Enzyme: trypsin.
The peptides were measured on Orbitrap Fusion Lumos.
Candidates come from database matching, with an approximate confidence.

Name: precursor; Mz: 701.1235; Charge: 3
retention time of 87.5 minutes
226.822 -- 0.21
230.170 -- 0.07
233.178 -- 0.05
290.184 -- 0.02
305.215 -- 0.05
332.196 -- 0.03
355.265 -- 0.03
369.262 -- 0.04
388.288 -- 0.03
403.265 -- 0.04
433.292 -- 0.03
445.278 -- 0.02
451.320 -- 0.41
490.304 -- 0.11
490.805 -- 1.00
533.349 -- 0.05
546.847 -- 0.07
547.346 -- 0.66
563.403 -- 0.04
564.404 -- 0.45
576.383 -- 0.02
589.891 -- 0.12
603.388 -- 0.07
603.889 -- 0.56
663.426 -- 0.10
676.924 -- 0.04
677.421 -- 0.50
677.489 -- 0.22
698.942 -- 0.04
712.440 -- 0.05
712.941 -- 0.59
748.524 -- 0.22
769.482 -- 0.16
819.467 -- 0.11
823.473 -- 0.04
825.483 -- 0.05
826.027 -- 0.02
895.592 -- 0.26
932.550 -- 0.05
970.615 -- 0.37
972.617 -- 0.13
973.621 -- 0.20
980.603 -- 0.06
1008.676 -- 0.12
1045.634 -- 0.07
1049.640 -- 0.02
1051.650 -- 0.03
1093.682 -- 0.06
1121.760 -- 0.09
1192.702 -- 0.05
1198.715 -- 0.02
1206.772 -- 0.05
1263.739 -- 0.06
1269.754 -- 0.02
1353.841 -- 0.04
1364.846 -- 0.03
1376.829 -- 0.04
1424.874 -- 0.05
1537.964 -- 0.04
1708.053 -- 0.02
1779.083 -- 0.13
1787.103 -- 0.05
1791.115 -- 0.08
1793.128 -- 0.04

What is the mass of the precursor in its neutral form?
2100.349 Da. Working: subtract the proton mass 1.00728 from the m/z, then multiply by 3.

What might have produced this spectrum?
[TMTpro]-K[TMTpro]QDIIFAILK[TMTpro]
Match confidence: 99%
Not ruled out: none

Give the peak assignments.
305.215,intact tag
332.196,internal-IFA
369.262,b1^2
433.292,b2^2
445.278,internal-IIFA
451.320,y1
490.805,b3^2
547.346,b4^2
564.404,y2
603.889,b5^2
677.421,b6^2
677.489,y3
712.941,b7^2
748.524,y4
769.482,b8^2
826.027,b9^2
895.592,y5
980.603,b3
1008.676,y6
1093.682,b4
1121.760,y7
1206.772,b5
1353.841,b6
1364.846,y9
1424.874,b7
1537.964,b8

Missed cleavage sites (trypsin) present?
Missed cleavage count: 1; located after K1.

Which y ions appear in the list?
y1, y2, y3, y4, y5, y6, y7 and y9.